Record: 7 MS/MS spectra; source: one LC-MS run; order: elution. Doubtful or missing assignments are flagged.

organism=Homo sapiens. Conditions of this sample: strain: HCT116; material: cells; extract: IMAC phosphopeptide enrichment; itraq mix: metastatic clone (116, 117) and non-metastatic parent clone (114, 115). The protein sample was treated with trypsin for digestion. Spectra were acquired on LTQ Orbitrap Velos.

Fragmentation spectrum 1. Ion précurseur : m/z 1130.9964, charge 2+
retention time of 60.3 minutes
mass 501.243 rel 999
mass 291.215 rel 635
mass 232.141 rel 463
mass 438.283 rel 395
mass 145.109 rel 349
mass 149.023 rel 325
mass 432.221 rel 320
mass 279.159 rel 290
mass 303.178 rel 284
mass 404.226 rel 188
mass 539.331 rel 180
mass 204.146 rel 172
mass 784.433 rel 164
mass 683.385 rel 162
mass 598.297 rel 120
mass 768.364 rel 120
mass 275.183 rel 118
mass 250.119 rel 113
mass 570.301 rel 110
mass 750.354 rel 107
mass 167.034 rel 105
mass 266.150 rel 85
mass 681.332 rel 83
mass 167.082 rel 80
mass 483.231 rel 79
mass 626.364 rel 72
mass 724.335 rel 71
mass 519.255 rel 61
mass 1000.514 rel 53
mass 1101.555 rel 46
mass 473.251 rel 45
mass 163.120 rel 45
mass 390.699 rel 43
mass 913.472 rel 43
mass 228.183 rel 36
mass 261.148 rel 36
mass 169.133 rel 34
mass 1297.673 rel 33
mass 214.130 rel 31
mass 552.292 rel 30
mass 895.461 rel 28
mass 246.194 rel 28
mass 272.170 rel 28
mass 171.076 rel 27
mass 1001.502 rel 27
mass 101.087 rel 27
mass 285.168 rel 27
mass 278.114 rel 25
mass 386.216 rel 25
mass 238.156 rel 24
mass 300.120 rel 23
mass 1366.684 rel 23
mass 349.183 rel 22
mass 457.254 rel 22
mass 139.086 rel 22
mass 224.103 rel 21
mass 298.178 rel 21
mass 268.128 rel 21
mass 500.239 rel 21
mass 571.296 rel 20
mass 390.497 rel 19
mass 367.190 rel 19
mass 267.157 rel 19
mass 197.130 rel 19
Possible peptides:
#1 (itraq4)-SAESPT(ph)S(ph)PVTSETGSTFK(itraq4), probability 50%
#2 (itraq4)-SAES(ph)PTS(ph)PVTSETGSTFK(itraq4), probability 45%
Positional isomers that this scan does not fully resolve.
Explained peaks for the leading candidate: [(501.243, "b4-H2O"), (291.215, "y1"), (232.141, "b1"), (438.283, "y2"), (145.109, "whole tag"), (432.221, "b3"), (303.178, "b2"), (404.226, "a3"), (539.331, "y3"), (204.146, "a1"), (784.433, "y6"), (683.385, "y5"), (598.297, "b5-H2O"), (275.183, "a2"), (626.364, "y4"), (519.255, "b4"), (1000.514, "y8"), (1101.555, "y9"), (913.472, "y7"), (169.133, "internal PV-CO"), (1297.673, "y11"), (895.461, "y7-H2O"), (1001.502, "y8 isotope"), (285.168, "b2-H2O"), (298.178, "internal PVT"), (197.130, "internal PV")]

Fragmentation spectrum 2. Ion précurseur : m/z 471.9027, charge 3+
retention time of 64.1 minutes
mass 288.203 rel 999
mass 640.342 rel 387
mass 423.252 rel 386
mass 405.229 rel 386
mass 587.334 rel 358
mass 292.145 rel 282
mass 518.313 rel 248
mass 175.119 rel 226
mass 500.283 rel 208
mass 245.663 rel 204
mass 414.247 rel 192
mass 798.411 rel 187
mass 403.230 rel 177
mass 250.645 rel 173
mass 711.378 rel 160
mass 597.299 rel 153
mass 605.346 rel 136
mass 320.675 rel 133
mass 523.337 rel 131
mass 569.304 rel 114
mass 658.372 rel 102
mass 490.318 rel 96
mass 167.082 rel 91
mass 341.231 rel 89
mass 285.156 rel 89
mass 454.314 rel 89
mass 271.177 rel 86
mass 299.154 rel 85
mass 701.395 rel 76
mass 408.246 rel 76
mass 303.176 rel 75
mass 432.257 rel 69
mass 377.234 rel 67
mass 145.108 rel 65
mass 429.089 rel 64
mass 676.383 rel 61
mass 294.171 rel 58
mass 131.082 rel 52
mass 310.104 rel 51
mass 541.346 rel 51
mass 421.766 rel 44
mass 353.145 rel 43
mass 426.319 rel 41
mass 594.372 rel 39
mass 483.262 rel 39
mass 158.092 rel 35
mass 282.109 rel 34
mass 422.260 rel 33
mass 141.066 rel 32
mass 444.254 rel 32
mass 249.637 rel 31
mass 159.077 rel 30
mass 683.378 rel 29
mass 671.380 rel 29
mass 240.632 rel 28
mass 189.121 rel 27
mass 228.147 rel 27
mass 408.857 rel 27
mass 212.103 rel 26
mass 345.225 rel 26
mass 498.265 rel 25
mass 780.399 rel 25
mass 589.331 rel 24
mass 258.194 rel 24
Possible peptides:
#1 (itraq4)-M(ox)LISAAS(ph)PDIR, probability 99%
Error: +0.4 ppm | Explained intensity: 68%
Explained peaks: [(288.203, "y2"), (640.342, "y6-H3PO4"), (405.229, "b2"), (587.334, "b4-H2O"), (292.145, "b1"), (518.313, "b3"), (175.119, "y1"), (500.283, "y4"), (798.411, "y8-H3PO4"), (403.230, "y3"), (250.645, "y4²⁺"), (711.378, "y7-H3PO4"), (605.346, "b4"), (320.675, "y6-H3PO4²⁺"), (569.304, "y5-H3PO4"), (658.372, "b5-H2O"), (490.318, "a3"), (341.231, "b2-CH4SO"), (285.156, "y5-H3PO4²⁺"), (454.314, "b3-CH4SO"), (271.177, "y2-NH3"), (377.234, "a2"), (145.108, "whole tag"), (676.383, "b5"), (131.082, "internal SA-CO"), (541.346, "b4-CH4SO"), (158.092, "y1-NH3"), (141.066, "internal SA-H2O"), (159.077, "internal SA")]

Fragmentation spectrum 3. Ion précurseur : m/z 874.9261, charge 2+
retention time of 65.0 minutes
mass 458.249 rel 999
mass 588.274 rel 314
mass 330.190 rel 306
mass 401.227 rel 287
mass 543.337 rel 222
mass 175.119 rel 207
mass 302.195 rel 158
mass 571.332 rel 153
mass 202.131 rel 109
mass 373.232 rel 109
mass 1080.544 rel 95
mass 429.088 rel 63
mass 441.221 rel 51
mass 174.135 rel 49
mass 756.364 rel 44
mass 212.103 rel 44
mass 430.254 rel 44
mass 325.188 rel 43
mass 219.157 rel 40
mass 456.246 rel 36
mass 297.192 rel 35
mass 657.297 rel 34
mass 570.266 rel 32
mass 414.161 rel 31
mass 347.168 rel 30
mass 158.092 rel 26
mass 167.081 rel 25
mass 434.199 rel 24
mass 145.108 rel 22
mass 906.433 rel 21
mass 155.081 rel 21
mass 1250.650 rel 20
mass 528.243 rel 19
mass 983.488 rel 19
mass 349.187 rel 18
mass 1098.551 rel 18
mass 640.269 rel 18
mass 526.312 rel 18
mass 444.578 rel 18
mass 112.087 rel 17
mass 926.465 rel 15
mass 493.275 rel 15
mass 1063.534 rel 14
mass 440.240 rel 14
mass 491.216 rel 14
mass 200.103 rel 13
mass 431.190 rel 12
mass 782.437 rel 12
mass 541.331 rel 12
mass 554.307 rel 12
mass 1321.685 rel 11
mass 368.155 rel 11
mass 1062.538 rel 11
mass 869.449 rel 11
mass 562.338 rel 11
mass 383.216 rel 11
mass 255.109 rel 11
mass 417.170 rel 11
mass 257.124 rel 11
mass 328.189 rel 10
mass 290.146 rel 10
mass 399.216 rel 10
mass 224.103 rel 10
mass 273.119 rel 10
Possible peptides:
#1 (itraq4)-GQAGLPGGLVS(ph)PGSGDR, probability 99%
Error: +0.0 ppm | Explained intensity: 88%
Explained peaks: [(458.249, "b4"), (588.274, "y6"), (330.190, "b2"), (401.227, "b3"), (543.337, "a5"), (175.119, "y1"), (302.195, "a2"), (571.332, "b5"), (202.131, "b1"), (373.232, "a3"), (1080.544, "y12-H3PO4"), (441.221, "b4-NH3"), (174.135, "a1"), (756.364, "y8-H3PO4"), (212.103, "internal PGG"), (430.254, "a4"), (325.188, "internal GLPG"), (657.297, "y7-H3PO4"), (570.266, "y6-H2O"), (414.161, "internal PGSGD"), (347.168, "y3"), (158.092, "y1-NH3"), (434.199, "y4"), (145.108, "whole tag"), (155.081, "internal PG"), (1250.650, "y14-H3PO4"), (983.488, "y11-H3PO4"), (112.087, "R-NH3 immonium"), (926.465, "y10-H3PO4"), (440.240, "b4-H2O"), (200.103, "internal QA"), (554.307, "b5-NH3"), (1321.685, "y15-H3PO4"), (869.449, "y9-H3PO4"), (383.216, "b3-H2O"), (417.170, "y4-NH3"), (257.124, "internal QAG"), (290.146, "y2"), (273.119, "y2-NH3")]

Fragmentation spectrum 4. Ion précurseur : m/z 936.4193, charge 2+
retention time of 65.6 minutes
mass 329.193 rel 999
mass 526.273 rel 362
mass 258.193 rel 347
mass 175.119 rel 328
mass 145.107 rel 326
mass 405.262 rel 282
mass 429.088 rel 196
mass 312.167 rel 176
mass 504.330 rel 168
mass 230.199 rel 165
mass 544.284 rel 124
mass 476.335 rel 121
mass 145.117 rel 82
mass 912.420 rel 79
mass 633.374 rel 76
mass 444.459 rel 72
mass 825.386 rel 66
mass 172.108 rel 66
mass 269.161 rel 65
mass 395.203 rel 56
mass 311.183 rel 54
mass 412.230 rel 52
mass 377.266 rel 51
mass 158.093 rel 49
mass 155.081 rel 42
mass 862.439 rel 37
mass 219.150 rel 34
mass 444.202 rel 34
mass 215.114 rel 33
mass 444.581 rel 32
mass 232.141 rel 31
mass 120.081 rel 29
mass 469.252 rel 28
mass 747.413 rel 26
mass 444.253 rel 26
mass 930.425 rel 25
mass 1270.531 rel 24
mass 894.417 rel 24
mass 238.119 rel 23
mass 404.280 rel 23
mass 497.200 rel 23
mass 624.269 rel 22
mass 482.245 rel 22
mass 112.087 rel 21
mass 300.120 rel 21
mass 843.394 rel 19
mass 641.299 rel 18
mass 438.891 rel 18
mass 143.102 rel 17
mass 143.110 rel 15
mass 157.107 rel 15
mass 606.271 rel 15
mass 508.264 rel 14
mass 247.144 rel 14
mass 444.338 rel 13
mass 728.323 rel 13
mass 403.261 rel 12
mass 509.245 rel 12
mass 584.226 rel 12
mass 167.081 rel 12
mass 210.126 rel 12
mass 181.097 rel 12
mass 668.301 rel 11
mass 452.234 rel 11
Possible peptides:
#1 (itraq4)-LFVENDSPSDGGT(ph)PGR, probability 98%
Error: +1.1 ppm | Explained intensity: 78%
Explained peaks: [(329.193, "y3"), (526.273, "y6-H3PO4"), (258.193, "b1"), (175.119, "y1"), (145.107, "whole tag"), (405.262, "b2"), (312.167, "y3-NH3"), (504.330, "b3"), (230.199, "a1"), (476.335, "a3"), (912.420, "y10-H3PO4"), (633.374, "b4"), (825.386, "y9-H3PO4"), (311.183, "y3-H2O"), (412.230, "y4-H3PO4"), (377.266, "a2"), (158.093, "y1-NH3"), (155.081, "internal PG"), (862.439, "b6"), (219.150, "internal FV-CO"), (215.114, "y2-NH3"), (232.141, "y2"), (120.081, "F immonium"), (469.252, "y5-H3PO4"), (747.413, "b5"), (1270.531, "y13-H3PO4"), (112.087, "R-NH3 immonium"), (300.120, "internal DSP"), (641.299, "y7-H3PO4"), (157.107, "y1-H2O"), (247.144, "internal FV")]

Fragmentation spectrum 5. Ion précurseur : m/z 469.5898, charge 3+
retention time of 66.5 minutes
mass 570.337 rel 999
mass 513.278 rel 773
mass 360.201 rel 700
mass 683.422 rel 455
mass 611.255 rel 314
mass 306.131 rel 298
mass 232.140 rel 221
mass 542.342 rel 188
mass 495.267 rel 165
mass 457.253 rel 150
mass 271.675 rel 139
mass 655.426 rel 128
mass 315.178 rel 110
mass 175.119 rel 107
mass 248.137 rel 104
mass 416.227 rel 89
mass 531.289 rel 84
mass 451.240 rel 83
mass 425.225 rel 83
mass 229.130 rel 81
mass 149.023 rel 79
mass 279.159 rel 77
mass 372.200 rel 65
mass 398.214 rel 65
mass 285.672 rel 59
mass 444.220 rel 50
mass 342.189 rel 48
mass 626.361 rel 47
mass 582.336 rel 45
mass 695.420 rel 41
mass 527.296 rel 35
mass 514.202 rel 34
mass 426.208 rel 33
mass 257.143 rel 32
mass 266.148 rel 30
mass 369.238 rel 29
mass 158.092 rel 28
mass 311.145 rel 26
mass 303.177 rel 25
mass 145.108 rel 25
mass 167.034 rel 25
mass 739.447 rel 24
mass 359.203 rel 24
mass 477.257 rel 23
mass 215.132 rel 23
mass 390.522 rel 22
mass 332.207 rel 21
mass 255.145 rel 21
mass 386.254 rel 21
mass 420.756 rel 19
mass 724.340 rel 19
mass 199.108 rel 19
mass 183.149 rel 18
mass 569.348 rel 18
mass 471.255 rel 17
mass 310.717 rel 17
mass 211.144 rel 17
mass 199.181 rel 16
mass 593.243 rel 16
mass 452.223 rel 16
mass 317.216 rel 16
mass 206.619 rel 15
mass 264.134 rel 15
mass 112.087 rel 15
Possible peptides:
#1 (itraq4)-SQPLLIPTT(ph)GR, probability 75%
#2 (itraq4)-SQPLLIPT(ph)TGR, probability 25%
Positional isomers that this scan does not fully resolve.
Explained peaks for the leading candidate: [(570.337, "b4"), (513.278, "y5-H3PO4"), (360.201, "b2"), (683.422, "b5"), (611.255, "y5"), (306.131, "y5²⁺"), (232.140, "b1"), (542.342, "a4"), (457.253, "b3"), (655.426, "a5"), (315.178, "y3-H3PO4"), (175.119, "y1"), (416.227, "y4-H3PO4"), (342.189, "b2-H2O"), (626.361, "y6-H3PO4"), (514.202, "y4"), (257.143, "y5-H3PO4²⁺"), (158.092, "y1-NH3"), (145.108, "whole tag"), (739.447, "y7-H3PO4"), (332.207, "a2"), (724.340, "y6"), (199.108, "internal PT"), (183.149, "internal PL-CO"), (211.144, "internal PL"), (593.243, "y5-H2O"), (112.087, "R-NH3 immonium")]

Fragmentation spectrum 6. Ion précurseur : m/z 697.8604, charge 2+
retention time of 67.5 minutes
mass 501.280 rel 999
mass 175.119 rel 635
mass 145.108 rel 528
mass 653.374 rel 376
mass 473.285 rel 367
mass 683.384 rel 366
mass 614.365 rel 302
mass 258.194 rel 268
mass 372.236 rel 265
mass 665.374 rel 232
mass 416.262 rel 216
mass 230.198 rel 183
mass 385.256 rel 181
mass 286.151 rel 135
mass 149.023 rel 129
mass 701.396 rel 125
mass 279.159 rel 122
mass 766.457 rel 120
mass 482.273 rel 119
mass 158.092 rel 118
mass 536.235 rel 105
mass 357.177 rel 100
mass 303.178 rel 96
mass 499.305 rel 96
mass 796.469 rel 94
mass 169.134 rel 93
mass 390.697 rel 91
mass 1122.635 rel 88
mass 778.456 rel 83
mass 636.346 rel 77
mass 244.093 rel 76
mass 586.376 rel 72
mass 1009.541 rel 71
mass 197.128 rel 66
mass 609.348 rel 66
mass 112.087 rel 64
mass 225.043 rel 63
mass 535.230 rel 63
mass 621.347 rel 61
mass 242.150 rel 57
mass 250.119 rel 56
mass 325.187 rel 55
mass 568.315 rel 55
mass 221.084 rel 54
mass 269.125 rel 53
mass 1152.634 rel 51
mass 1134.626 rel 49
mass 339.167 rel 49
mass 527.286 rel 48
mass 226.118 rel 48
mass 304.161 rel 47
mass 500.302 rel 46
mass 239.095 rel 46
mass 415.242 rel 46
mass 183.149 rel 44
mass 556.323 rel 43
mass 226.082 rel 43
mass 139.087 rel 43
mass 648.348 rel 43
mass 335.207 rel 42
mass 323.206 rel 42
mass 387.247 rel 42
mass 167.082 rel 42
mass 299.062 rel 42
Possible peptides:
#1 (itraq4)-LNELPST(ph)LQR, probability 80%
#2 (itraq4)-LNELPS(ph)TLQR, probability 20%
Positional isomers that this scan does not fully resolve.
Explained peaks for the leading candidate: [(501.280, "b3"), (175.119, "y1"), (145.108, "whole tag"), (473.285, "a3"), (683.384, "y6-H3PO4"), (614.365, "b4"), (258.194, "b1"), (372.236, "b2"), (416.262, "y3"), (230.198, "a1"), (286.151, "y2-NH3"), (158.092, "y1-NH3"), (357.177, "internal NEL"), (303.178, "y2"), (499.305, "y4-H3PO4"), (796.469, "y7-H3PO4"), (1122.635, "b9-H3PO4"), (244.093, "internal NE"), (586.376, "a4"), (112.087, "R-NH3 immonium"), (242.150, "internal LQ"), (339.167, "internal NEL-H2O"), (500.302, "y4-H3PO4 isotope"), (226.082, "internal NE-H2O")]

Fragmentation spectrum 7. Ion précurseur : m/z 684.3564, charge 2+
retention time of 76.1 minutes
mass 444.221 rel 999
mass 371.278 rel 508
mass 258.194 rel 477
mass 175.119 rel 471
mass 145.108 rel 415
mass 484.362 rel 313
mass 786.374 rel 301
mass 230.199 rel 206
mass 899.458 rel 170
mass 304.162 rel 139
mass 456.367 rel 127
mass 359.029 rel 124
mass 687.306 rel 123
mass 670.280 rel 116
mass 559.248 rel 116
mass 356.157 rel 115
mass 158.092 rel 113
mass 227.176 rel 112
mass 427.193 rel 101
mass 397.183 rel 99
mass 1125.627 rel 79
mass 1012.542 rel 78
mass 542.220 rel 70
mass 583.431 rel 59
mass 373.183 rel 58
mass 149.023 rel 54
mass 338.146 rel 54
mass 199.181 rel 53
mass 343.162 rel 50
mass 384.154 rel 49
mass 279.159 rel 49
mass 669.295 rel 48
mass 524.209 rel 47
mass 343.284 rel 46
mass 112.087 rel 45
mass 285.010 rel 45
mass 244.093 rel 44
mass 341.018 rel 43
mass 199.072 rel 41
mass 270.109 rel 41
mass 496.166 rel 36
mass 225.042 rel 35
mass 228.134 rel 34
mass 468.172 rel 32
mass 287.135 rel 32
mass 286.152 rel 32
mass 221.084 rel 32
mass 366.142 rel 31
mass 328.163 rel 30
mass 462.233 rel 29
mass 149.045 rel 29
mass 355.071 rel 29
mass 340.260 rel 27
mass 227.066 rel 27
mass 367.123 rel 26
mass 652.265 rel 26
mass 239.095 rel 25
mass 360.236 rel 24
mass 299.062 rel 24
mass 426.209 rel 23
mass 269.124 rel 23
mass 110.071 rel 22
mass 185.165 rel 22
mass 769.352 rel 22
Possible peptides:
#1 (itraq4)-LLIVQDAS(ph)ER, probability 99%
Error: +0.2 ppm | Explained intensity: 75%
Explained peaks: [(444.221, "y4-H3PO4"), (371.278, "b2"), (258.194, "b1"), (175.119, "y1"), (145.108, "whole tag"), (484.362, "b3"), (786.374, "y7-H3PO4"), (230.199, "a1"), (899.458, "y8-H3PO4"), (304.162, "y2"), (456.367, "a3"), (687.306, "y6-H3PO4"), (559.248, "y5-H3PO4"), (158.092, "y1-NH3"), (227.176, "internal LI"), (1012.542, "y9-H3PO4"), (583.431, "b4"), (373.183, "y3-H3PO4"), (199.181, "internal LI-CO"), (343.162, "internal VQD"), (343.284, "a2"), (112.087, "R-NH3 immonium"), (244.093, "internal QD"), (228.134, "internal VQ"), (287.135, "y2-NH3"), (286.152, "y2-H2O")]